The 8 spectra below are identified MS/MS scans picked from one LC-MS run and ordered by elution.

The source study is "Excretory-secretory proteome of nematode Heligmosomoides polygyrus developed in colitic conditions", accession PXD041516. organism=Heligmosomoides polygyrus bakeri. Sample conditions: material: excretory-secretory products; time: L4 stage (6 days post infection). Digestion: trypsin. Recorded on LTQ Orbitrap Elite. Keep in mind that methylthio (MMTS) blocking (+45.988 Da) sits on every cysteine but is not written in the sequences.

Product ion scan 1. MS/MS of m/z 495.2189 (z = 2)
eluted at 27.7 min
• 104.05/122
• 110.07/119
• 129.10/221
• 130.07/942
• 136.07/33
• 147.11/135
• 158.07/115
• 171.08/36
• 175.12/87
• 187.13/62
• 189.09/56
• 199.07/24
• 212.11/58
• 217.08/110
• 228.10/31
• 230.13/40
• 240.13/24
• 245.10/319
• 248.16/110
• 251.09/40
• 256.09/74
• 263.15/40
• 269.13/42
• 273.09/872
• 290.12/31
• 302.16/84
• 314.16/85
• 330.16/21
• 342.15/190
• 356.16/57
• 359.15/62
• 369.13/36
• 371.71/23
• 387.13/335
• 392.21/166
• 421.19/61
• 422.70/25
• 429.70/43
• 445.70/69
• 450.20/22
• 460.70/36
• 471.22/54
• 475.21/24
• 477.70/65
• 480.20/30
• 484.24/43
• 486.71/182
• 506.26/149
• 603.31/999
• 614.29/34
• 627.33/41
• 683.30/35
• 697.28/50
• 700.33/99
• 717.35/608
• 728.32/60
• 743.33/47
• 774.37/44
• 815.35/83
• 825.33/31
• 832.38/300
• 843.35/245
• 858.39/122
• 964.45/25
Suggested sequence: [Delta:H(2)C(2)]-MDNPNGSTK
ID confidence: 0.85
Could also be: something else 0.15
Theoretical neutral mass: 988.4284 Da
Bond coverage: 7 of 8
Protein: Sushi domain-containing protein (HPBE_LOCUS14078, A0A183FZB9)
Residues: 78-86
Peak annotations:
- y6, 603.31
- a1, 130.07
- b2, 273.09
- y7, 717.35
- b3, 387.13
- a2, 245.10
- y8, 832.38
- prec-NH3^2+, 486.71
- y4, 392.21
- y5, 506.26
- y1, 147.11
- imm. M, 104.05
- b1, 158.07
- y2, 248.16
- y7-NH3, 700.33
- y6^2+, 302.16
- y8-NH3, 815.35
- int ST, 189.09

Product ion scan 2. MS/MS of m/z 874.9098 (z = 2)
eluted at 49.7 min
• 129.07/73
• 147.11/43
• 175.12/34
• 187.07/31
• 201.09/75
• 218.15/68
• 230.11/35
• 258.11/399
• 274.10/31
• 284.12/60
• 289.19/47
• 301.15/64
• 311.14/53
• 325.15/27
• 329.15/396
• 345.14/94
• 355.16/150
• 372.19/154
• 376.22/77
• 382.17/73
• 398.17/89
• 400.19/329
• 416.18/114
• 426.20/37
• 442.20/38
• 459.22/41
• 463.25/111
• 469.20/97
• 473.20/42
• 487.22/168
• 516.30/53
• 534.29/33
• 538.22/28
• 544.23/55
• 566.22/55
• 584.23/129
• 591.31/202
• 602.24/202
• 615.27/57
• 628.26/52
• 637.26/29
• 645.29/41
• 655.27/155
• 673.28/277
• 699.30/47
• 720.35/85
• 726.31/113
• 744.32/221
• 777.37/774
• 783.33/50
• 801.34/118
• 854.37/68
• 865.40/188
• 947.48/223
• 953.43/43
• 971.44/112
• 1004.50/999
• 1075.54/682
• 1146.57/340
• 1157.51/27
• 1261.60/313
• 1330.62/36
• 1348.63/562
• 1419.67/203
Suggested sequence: AGEAASDAAGAVGEGASSAAK isolated at M+1
ID confidence: 0.99
Theoretical neutral mass: 1746.8020 Da
Bond coverage: 17 of 20
Protein: Senescence domain-containing protein (HPBE_LOCUS5590, A0A3P7XHG9)
Residues: 387-407
Peak annotations:
- y12, 1004.50
- y9, 777.37
- y13, 1075.54
- y16, 1348.63
- b3, 258.11
- b4, 329.15
- y14, 1146.57
- b5, 400.19
- y15, 1261.60
- b8, 673.28
- y11, 947.48
- b9, 744.32
- y17, 1419.67
- b7, 602.24
- y7, 591.31
- prec-H2O^2+, 865.40
- b6, 487.22
- b8-H2O, 655.27
- a5, 372.19
- b7-H2O, 584.23
- b10, 801.34
- b9-H2O, 726.31
- b12, 971.44
- y5, 463.25
- b6-H2O, 469.20
- int AASD, 345.14
- y8, 720.35
- y4, 376.22
- int EA, 201.09
- b5-H2O, 382.17
- y2, 218.15
- b11-H2O, 854.37
- a4, 301.15
- b4-H2O, 311.14
- b10-H2O, 783.33
- y3, 289.19
- y1, 147.11
- b12-H2O, 953.43
- a8, 645.29
- a6, 459.22
- y16-H2O, 1330.62
- a3, 230.11
- y6, 534.29
- int GE, 187.07
- int ASD, 274.10
- b14, 1157.51

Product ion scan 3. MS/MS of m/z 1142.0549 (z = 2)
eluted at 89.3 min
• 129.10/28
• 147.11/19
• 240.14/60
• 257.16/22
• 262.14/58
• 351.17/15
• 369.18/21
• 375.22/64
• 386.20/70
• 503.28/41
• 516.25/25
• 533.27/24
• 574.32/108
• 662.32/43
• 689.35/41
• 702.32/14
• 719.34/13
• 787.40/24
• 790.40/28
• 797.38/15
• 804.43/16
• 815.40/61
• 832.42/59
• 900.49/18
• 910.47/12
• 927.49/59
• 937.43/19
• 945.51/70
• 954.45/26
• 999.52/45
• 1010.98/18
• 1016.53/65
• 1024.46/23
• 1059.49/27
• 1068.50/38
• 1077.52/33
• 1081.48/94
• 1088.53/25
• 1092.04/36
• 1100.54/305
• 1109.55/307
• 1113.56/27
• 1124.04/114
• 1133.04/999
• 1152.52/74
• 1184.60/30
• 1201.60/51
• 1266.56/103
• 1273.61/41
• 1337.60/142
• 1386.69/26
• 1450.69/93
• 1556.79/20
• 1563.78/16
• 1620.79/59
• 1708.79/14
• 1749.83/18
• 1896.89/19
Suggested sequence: QKEFEGLLANAGSM[Oxidation]TDAQIDK isolated at M+1
ID confidence: 0.99
Theoretical neutral mass: 2281.0896 Da
Bond coverage: 20 of 20
Protein: DUF148 domain-containing protein (HPBE_LOCUS24191, A0A183GNC2)
Residues: 34-54
Peak annotations:
- prec-NH3^2+, 1133.04
- prec-CH4SO^2+, 1109.55
- y13, 1337.60
- y5, 574.32
- y12, 1266.56
- y10, 1081.48
- y14, 1450.69
- y11, 1152.52
- b8, 945.51
- b3, 386.20
- b9, 1016.53
- y3, 375.22
- b7-NH3, 815.40
- b2-NH3, 240.14
- b8-H2O, 927.49
- y16, 1620.79
- b7, 832.42
- y2, 262.14
- b9-NH3, 999.52
- b5, 662.32
- y13-CH4SO, 1273.61
- y6, 689.35
- y4, 503.28
- b20^2+, 1068.50
- y20^2+, 1077.52
- b11-NH3, 1184.60
- y1-H2O, 129.10
- y7, 790.40
- b20-H2O^2+, 1059.49
- b10-NH3, 1113.56
- b18^2+, 954.45
- y14-CH4SO, 1386.69
- b4-NH3, 516.25
- y11-CH4SO, 1088.53
- b4, 533.27
- y9, 1024.46
- b2, 257.16
- b3-NH3, 369.18
- y16-CH4SO, 1556.79
- y1, 147.11
- y8, 937.43
- y18, 1896.89
- y17, 1749.83
- b19^2+, 1010.98
- y15, 1563.78
- a7, 804.43
- b15^2+, 797.38
- b6-NH3, 702.32
- b16, 1708.79
- b6, 719.34

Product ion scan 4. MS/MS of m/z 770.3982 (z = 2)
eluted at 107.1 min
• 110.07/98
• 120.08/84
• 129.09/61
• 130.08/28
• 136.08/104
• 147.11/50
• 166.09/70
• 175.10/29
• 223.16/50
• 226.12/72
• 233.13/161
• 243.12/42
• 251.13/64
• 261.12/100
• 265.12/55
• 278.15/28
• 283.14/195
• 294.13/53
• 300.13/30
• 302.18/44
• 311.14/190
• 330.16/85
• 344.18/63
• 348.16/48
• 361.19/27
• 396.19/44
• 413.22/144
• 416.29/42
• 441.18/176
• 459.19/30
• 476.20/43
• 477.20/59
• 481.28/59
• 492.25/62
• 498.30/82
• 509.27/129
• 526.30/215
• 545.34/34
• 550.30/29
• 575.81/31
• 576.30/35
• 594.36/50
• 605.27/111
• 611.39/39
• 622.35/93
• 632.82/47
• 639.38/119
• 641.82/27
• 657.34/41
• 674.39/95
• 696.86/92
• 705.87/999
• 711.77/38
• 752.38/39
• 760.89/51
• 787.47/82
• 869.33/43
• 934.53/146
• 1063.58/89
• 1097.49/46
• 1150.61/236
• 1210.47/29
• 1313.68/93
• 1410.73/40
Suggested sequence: GAPYSEFIEELRK isolated at M+1
ID confidence: 0.99
Theoretical neutral mass: 1537.7777 Da
Bond coverage: 10 of 12
Protein: ADF-H domain-containing protein (HPBE_LOCUS12570, A0A3P8A8R3)
Residues: 151-163
Peak annotations:
- y11^2+, 705.87
- y9, 1150.61
- int PY-CO, 233.13
- y7, 934.53
- imm. Y, 136.08
- int PY, 261.12
- y5, 674.39
- y10, 1313.68
- y11-H2O^2+, 696.86
- y8, 1063.58
- imm. F, 120.08
- y6, 787.47
- b3, 226.12
- int PYSE, 477.20
- prec-H2O^2+, 760.89
- y1, 147.11
- int PYS, 348.16
- y3, 416.29
- y10^2+, 657.34
- y11, 1410.73
- y4, 545.34
- y9^2+, 575.81

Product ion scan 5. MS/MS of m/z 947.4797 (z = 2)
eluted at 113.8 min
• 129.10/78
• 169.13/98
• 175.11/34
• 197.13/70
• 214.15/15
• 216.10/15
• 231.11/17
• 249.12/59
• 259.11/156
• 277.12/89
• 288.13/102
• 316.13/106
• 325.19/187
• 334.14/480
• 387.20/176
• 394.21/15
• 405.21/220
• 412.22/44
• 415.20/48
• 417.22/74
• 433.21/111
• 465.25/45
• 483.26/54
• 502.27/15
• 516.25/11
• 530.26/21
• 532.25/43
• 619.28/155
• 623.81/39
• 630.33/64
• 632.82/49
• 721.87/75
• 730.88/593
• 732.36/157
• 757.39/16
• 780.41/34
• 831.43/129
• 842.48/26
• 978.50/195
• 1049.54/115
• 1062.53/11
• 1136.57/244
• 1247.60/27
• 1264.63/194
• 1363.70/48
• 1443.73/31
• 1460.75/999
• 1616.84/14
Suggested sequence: EFGVPVQSAFVLSDQNR isolated at M+1
ID confidence: 0.99
Theoretical neutral mass: 1891.9428 Da
Bond coverage: 13 of 16
Protein: EF-hand domain-containing protein (HPBE_LOCUS6979, A0A3P7XAC0)
Residues: 99-115
Peak annotations:
- y13, 1460.75
- y13^2+, 730.88
- b3, 334.14
- y10, 1136.57
- a4, 405.21
- y8, 978.50
- y11, 1264.63
- int PVQ, 325.19
- y6, 732.36
- b2-H2O, 259.11
- y5, 619.28
- y7, 831.43
- y9, 1049.54
- b4, 433.21
- b3-H2O, 316.13
- int VP-CO, 169.13
- b2, 277.12
- y13-H2O^2+, 721.87
- y3, 417.22
- int VP, 197.13
- int PVQSAF, 630.33
- a2, 249.12
- int PVQSA, 483.26
- y11^2+, 632.82
- y12, 1363.70
- b4-H2O, 415.20
- int PVQS, 412.22
- y4, 532.25
- y11-H2O^2+, 623.81
- y14^2+, 780.41
- y13-NH3, 1443.73
- y11-NH3, 1247.60
- b5, 530.26
- b7, 757.39
- a5, 502.27
- int QS, 216.10
- y15, 1616.84
- b10, 1062.53

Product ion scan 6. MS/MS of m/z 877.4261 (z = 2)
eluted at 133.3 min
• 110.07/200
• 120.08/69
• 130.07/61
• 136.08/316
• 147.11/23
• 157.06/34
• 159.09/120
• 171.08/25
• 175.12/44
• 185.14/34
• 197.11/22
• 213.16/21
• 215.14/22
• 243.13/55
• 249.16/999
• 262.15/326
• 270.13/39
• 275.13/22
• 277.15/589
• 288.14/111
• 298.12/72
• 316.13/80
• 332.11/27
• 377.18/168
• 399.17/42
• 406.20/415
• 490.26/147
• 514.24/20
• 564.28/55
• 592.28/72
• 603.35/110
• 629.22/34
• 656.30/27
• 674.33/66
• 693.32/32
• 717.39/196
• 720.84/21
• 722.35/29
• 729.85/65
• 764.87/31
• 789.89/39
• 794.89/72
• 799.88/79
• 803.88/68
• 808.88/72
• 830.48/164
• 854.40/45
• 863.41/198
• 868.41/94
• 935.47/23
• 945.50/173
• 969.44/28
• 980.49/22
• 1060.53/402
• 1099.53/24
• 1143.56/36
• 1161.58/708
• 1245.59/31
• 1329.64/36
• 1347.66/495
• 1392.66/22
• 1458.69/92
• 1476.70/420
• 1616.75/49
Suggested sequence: YIEWTDDLNLLDSR isolated at M+1
ID confidence: 0.99
Theoretical neutral mass: 1751.8366 Da
Bond coverage: 12 of 13
Protein: Sulfurtransferase (HPBE_LOCUS18672, A0A183G9P4)
Residues: 220-233
Peak annotations:
- a2, 249.16
- y10, 1161.58
- b2, 277.15
- y11, 1347.66
- y12, 1476.70
- b3, 406.20
- y9, 1060.53
- y2, 262.15
- imm. Y, 136.08
- y6, 717.39
- y8, 945.50
- y3, 377.18
- y7, 830.48
- y4, 490.26
- imm. W, 159.09
- int WT, 288.14
- y5, 603.35
- prec-NH3^2+, 868.41
- y12-H2O, 1458.69
- int EW, 316.13
- b4, 592.28
- int EW-H2O, 298.12
- y11^2+, 674.33
- y12-H2O^2+, 729.85
- int IE, 243.13
- a4, 564.28
- y1, 175.12
- int WT-H2O, 270.13
- y10-H2O, 1143.56
- y11-H2O, 1329.64
- b5, 693.32
- b10-H2O, 1245.59
- int TDD, 332.11
- int IE-CO, 215.14

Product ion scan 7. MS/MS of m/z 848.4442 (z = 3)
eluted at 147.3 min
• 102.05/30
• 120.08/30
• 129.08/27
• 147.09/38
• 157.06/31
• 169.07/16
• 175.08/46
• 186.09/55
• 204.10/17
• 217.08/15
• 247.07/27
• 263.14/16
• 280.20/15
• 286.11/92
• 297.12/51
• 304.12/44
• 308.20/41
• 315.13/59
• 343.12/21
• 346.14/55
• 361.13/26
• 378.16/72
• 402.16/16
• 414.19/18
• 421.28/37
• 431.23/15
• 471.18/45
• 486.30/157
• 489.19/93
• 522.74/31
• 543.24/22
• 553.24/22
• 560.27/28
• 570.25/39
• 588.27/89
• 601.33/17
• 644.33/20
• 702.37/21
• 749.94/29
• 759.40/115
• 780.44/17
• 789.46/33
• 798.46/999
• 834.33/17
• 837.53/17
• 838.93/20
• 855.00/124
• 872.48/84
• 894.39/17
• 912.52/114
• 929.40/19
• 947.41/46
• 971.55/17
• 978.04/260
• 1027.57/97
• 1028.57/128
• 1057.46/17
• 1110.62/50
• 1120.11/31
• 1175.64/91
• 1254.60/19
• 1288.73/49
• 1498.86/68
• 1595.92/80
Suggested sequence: SSEGQVMDLPPILFGVLGTDPNKK isolated at M+1
ID confidence: 0.99
Theoretical neutral mass: 2541.3149 Da
Bond coverage: 15 of 23
Protein: M20_dimer domain-containing protein (HPBE_LOCUS12163, A0A183FV65)
Residues: 73-96
Peak annotations:
- y15^2+, 798.46
- y18^2+, 978.04
- y4, 486.30
- y10, 1028.57
- y16^2+, 855.00
- y7, 759.40
- y17^2+, 912.52
- y19^2+, 1027.57
- b5, 489.19
- b3-H2O, 286.11
- y11, 1175.64
- b6, 588.27
- y8, 872.48
- y15, 1595.92
- y14, 1498.86
- int EGQ, 315.13
- int GQ, 186.09
- int VMD, 346.14
- int EGQ-H2O, 297.12
- y12, 1288.73
- b9, 947.41
- b5-H2O, 471.18
- int LPP, 308.20
- b6-H2O, 570.25
- int LPPI, 421.28
- y15-H2O^2+, 789.46
- b2-H2O, 157.06
- y21^2+, 1120.11
- imm. F, 120.08
- imm. E, 102.05
- y14^2+, 749.94
- a6, 560.27
- int MD, 247.07
- b4-H2O, 343.12
- b9-H2O, 929.40
- b12, 1254.60
- b8, 834.33
- y9, 971.55
- y5, 601.33
- int SEGQ, 402.16
- int SE, 217.08

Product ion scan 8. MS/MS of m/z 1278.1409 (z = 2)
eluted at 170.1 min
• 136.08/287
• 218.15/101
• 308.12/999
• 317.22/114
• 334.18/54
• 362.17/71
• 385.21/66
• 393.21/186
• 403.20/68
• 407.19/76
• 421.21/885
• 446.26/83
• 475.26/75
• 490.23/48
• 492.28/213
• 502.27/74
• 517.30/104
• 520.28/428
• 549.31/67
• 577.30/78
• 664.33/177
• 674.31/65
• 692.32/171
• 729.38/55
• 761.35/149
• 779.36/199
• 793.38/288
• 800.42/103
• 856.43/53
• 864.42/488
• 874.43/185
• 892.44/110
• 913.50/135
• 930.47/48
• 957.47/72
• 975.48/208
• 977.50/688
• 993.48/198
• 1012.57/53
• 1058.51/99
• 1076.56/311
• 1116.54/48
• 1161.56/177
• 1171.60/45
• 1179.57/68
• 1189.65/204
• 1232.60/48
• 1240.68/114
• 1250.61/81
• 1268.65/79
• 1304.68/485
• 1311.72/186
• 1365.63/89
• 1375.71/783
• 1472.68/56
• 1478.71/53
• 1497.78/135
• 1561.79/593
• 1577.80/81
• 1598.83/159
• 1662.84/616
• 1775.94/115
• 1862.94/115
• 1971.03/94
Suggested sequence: SGYLVGDSLTWADLVLAEM[Oxidation]AEVAK isolated at M+1
ID confidence: 0.99
Theoretical neutral mass: 2553.2673 Da
Bond coverage: 20 of 23
Peak annotations:
- b3, 308.12
- b4, 421.21
- y13, 1375.71
- y9, 977.50
- y15, 1662.84
- y14, 1561.79
- y8, 864.42
- y12, 1304.68
- b5, 520.28
- y10, 1076.56
- y7, 793.38
- imm. Y, 136.08
- a5, 492.28
- b10-H2O, 975.48
- y11, 1189.65
- b8, 779.36
- b10, 993.48
- y13-CH4SO, 1311.72
- a4, 393.21
- b9-H2O, 874.43
- b11-H2O, 1161.56
- y6, 664.33
- b7, 692.32
- b8-H2O, 761.35
- y9-CH4SO, 913.50
- y16, 1775.94
- y17, 1862.94
- y12-CH4SO, 1240.68
- y3, 317.22
- b9, 892.44
- y5, 517.30
- y8-CH4SO, 800.42
- y2, 218.15
- b13, 1365.63
- y4, 446.26
- b12, 1250.61
- b15, 1577.80
- prec-H2O^2+, 1268.65
- b6, 577.30
- b5-H2O, 502.27
- b4-H2O, 403.20
- b11, 1179.57
- int LVGD, 385.21
- b7-H2O, 674.31
- y7-CH4SO, 729.38
- int GYL, 334.18
- b14, 1478.71
- y10-CH4SO, 1012.57
- b12-H2O, 1232.60